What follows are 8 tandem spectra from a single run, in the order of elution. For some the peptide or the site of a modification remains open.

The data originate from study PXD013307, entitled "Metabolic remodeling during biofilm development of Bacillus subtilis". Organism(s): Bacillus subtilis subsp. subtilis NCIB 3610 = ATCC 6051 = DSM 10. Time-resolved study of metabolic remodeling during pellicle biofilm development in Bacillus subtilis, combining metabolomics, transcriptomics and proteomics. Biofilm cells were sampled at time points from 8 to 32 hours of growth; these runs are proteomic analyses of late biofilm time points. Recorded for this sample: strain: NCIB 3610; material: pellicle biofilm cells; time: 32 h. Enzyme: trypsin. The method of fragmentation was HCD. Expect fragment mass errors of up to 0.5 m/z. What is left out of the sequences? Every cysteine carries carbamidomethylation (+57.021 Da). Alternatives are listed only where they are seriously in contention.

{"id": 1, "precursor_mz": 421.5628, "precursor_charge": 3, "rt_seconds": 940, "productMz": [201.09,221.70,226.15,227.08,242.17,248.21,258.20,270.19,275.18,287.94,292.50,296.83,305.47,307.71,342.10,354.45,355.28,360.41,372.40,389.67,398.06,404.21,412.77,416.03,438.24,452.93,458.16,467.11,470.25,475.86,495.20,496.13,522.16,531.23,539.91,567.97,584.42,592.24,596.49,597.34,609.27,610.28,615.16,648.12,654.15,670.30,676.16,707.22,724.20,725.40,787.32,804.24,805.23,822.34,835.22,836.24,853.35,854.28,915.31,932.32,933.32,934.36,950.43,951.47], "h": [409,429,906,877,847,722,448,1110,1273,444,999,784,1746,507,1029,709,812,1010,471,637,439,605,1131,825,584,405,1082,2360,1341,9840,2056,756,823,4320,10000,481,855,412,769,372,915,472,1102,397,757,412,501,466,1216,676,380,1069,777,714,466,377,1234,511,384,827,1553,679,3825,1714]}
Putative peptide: AIKPEDNGYKK - almost certain
Interpreted peaks:
275.18,y2+
438.24,y3+
495.20,y4+
248.21,y4++
609.27,y5+
305.47,y5++
724.20,y6+
242.17,y6+++
853.35,y7+
950.43,y8+
475.86,y8++
539.91,y9++
360.41,y9+++
596.49,y10++
270.19,b5++
592.24,y5-NH3+
531.23,y9-H2O++ or y9-NH3++
496.13,y4+ M+1
610.28,y5+ M+1
725.40,y6+ M+1
854.28,y7+ M+1
951.47,y8+ M+1

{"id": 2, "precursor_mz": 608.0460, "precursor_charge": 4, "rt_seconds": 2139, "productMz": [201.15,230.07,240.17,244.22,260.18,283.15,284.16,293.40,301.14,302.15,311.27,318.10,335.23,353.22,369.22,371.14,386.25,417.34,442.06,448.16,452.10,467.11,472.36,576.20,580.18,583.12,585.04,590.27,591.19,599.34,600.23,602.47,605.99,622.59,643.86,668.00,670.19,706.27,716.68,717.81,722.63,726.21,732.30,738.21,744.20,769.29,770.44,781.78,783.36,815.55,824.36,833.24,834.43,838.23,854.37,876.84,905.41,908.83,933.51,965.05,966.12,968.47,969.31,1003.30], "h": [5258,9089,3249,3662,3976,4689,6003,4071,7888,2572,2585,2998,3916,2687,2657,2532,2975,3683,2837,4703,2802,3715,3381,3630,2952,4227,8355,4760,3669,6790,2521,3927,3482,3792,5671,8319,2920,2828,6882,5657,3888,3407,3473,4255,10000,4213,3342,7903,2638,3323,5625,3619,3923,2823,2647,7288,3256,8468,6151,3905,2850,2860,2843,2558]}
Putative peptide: SINDAIADRPDDLTVTM(+15.99)HICR - almost certain
Interpreted peaks:
335.23,y2+
448.16,y3+
732.30,y5+
833.24,y6+
815.55,y13++
908.83,y15++
965.05,y16++
643.86,y16+++
201.15,b2+
318.10,y2-NH3+
783.36,b8-NH3+
585.04,y4+ or b11++

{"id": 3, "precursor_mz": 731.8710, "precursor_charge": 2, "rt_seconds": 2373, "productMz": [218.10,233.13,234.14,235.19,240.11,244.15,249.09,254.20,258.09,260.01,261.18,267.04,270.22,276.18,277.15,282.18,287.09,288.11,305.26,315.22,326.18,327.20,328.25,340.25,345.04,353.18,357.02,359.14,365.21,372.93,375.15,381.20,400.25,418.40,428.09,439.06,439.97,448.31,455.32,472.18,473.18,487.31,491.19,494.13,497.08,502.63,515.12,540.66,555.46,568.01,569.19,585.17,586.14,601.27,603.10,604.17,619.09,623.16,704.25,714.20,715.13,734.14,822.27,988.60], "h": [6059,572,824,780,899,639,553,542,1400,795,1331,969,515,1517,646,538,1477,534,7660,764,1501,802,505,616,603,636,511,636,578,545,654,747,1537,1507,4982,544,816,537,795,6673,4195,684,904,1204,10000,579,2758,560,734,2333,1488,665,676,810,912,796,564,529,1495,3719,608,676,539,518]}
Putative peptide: HEQIDQAFFLSK - highly likely
Interpreted peaks:
234.14,y2+
494.13,y4+
267.04,b2+
249.09,b2-H2O+
491.19,b4-NH3+

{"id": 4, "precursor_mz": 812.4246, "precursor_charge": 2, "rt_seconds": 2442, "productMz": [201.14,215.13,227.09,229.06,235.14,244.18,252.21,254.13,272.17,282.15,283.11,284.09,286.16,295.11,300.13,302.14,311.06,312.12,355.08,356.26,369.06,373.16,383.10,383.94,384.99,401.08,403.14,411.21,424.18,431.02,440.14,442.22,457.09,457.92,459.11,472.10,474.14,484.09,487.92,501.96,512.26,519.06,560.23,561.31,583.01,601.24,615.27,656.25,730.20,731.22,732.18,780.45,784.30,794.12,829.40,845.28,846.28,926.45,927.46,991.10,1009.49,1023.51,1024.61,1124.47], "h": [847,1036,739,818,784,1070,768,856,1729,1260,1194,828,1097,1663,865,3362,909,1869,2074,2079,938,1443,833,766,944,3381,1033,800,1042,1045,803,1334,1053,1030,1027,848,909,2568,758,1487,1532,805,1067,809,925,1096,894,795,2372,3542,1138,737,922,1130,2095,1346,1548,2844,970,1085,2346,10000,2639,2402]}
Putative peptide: VDGEVTPPPVNLMQK - almost certain
Interpreted peaks:
829.40,y7+
926.45,y8+
1023.51,y9+
512.26,y9++
1124.47,y10+
215.13,b2+
272.17,b3+
401.08,b4+
601.24,b6+
615.27,y5-H2O+
254.13,b3-H2O+
383.10,b4-H2O+
373.16,a4+
472.10,a5+
927.46,y8+ M+1
1024.61,y9+ M+1

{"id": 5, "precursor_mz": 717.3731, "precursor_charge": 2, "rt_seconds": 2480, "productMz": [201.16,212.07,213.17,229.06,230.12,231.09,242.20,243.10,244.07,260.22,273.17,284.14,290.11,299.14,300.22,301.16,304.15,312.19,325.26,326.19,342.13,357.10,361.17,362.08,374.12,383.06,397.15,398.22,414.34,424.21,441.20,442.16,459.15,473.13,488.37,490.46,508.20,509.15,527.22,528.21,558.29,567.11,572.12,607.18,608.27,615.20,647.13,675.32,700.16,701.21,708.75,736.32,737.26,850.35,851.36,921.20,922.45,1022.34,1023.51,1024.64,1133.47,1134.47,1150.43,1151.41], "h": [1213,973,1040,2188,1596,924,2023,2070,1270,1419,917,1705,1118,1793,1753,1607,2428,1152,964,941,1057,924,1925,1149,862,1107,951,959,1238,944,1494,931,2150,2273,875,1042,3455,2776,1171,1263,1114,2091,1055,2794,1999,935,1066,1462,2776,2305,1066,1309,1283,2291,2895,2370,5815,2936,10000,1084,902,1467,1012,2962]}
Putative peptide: IGLQTANEVFADR - almost certain
Interpreted peaks:
290.11,y2+
361.17,y3+
508.20,y4+
607.18,y5+
736.32,y6+
850.35,y7+
1022.34,y9+
1150.43,y10+
284.14,b3+
1133.47,y10-NH3+

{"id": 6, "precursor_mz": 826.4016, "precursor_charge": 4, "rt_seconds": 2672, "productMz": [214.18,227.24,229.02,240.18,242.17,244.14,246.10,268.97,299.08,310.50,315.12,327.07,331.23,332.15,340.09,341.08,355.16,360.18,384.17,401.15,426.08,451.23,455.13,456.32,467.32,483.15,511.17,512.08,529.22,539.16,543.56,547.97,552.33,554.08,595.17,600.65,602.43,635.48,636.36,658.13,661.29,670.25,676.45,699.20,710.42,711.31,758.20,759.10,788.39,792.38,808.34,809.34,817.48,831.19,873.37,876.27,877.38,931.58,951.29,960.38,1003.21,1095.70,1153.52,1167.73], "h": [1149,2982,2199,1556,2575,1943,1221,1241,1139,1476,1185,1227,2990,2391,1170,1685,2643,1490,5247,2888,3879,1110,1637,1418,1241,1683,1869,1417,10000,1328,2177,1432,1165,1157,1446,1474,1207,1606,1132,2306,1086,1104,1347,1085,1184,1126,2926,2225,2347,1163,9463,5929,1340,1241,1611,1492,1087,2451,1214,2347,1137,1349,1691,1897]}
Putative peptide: GALIGALAGNNEYINAEGTNEQTQDPSAQEVK - about even
Interpreted peaks:
246.10,y2+
661.29,y6+
331.23,y6++
758.20,y7+
873.37,y8+
355.16,b4+
483.15,b6+
229.02,y2-NH3+
384.17,a5+
242.17,b3+ or b6++

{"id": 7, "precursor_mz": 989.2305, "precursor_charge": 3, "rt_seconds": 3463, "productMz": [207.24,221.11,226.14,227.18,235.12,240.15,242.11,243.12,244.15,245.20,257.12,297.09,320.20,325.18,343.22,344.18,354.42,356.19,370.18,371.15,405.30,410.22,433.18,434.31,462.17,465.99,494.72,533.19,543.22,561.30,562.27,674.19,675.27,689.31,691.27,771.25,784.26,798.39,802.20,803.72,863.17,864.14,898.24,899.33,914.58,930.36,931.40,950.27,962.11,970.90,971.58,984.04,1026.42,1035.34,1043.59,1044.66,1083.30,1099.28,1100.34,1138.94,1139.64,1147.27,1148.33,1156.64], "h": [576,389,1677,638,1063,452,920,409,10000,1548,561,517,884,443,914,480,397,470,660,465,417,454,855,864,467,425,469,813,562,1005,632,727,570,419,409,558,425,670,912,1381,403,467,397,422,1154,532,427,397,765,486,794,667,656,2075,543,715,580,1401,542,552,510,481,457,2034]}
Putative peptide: KIGYVIQQIGLFPHMTIQQNISLVPK - almost certain
Interpreted peaks:
244.15,y2+
343.22,y3+
1139.64,y10+
803.72,y14++
242.11,b2+
462.17,b4+
561.30,b5+
930.36,b8+
1043.59,b9+
226.14,y2-H2O+
325.18,y3-H2O+
434.31,a4+
533.19,a5+

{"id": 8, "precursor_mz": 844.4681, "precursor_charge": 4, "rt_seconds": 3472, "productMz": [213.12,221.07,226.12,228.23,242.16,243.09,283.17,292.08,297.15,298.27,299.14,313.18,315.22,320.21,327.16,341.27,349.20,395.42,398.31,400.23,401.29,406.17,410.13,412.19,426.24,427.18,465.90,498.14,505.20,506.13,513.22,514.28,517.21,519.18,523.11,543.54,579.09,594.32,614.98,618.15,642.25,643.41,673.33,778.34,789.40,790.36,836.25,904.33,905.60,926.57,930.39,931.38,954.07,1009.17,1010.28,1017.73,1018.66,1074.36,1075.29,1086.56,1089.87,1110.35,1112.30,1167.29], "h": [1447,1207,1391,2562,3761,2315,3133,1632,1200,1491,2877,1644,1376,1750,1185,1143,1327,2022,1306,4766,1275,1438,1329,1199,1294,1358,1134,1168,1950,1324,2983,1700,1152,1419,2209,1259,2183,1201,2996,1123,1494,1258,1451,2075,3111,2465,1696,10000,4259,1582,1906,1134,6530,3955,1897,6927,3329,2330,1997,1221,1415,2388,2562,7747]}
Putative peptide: LALQNAGYVINAIQVGGYKPSTVIDFEIPKR - highly likely
Interpreted peaks:
400.23,y3+
513.22,y4+
642.25,y5+
789.40,y6+
395.42,y6++
1074.36,y19++
778.34,y21+++
298.27,b3+
426.24,b4+
930.39,b9+
594.32,b6-NH3+
904.33,y7+ or y16++
1017.73,y18++ or y8+
401.29,y3+ M+1
931.38,b9+ M+1